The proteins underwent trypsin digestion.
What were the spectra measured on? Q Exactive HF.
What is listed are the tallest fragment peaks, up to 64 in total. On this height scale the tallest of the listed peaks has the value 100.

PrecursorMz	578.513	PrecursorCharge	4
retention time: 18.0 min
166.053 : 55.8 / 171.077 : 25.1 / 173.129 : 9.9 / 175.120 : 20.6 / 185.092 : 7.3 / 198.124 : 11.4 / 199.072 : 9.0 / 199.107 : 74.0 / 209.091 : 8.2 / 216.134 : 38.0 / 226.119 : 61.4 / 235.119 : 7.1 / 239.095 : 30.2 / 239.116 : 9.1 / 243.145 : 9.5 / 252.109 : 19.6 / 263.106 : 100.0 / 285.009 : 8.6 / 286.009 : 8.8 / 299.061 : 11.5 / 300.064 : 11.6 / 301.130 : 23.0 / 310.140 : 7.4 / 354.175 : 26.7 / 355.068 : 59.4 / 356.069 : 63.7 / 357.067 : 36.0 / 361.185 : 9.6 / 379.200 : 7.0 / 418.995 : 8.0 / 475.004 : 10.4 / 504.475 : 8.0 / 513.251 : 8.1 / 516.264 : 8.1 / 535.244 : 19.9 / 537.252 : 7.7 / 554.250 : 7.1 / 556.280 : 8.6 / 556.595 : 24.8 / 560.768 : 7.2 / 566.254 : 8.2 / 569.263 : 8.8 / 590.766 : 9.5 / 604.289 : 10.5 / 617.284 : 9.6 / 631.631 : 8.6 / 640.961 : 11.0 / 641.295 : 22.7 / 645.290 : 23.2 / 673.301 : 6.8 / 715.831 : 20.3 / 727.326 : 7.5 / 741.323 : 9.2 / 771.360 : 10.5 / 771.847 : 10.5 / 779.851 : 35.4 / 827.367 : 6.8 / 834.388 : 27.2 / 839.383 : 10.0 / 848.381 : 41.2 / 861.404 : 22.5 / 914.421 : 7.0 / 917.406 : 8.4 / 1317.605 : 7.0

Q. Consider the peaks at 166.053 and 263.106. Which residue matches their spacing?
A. The match is proline (P): gap 97.053, residue mass 97.053.

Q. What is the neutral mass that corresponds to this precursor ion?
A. Neutral mass = 4 × (m/z − 1.00728) = 2310.023 Da.

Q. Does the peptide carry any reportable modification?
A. Yes (oxidation on M18).

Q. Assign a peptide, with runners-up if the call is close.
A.
* SKYHNHFHHNQQHPQQPM(+15.99) (99%)

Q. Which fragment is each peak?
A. 166.05 is y1; 263.11 is y2; 216.13 is b2; 379.20 is b3; 516.26 is b4; 914.42 is b7; 715.83 is b11 2+; 779.85 is b12 2+; 848.38 is b13 2+; 640.96 is b15 3+; 198.12 is b2-H2O; 199.11 is b2-NH3; 361.19 is b3-H2O; 839.38 is b13-H2O 2+; 354.18 is internal PQQ; 641.30 is b15 3+ iso1

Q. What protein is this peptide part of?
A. RNA-binding protein SRO9 (SRO9, P25567), residues 228 to 245.